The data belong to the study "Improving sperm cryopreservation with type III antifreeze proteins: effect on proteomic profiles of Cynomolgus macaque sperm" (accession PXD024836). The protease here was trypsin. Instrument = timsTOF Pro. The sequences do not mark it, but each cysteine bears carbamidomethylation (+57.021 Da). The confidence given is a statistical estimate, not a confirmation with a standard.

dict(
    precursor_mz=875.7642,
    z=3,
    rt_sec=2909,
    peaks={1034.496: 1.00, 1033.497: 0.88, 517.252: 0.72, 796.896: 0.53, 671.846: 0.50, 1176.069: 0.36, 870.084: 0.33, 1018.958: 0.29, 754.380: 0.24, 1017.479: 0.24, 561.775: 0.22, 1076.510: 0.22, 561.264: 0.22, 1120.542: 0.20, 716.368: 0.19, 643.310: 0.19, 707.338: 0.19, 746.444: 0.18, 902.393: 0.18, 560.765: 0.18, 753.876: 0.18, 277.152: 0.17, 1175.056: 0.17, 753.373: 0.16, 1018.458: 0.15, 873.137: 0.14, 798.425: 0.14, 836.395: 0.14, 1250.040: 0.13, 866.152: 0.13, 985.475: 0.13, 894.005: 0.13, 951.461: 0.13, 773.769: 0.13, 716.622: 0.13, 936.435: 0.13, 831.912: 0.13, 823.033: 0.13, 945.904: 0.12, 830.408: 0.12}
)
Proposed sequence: YLSLLRPTDGPEYSPTQFQEQR
Chance of being right: 90%
Not ruled out: none in contention
Modifications: none
Molecular formula: C117H177N31O38
Calculated monoisotopic mass: 2624.2871 Da
Precursor mass error: -6.2 ppm
Explained intensity: 68%
Bond coverage: 8 of 21
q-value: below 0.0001
Precursor neutral mass: 2624.271 Da
Order not fixed by the main ion series: Y1-L2, S3-L5, P7-E12, T16-Q17, F18-R22
Fragment annotation:
mz,ion
707.338,y5
936.435,y7
1033.497,y8
517.252,y8++
1120.542,y9
560.765,y9++
1018.458,y17++
1175.056,y20++
277.152,b2
746.444,b6
671.846,b12++
753.373,b13++
796.896,b14++
836.395,b15-H2O++
951.461,b17-NH3++
870.084,prec-NH3+++
561.264,y9++ isotope
753.876,b13++ isotope
754.380,b13++ 2nd isotope
1018.958,y17++ isotope
1034.496,y8 isotope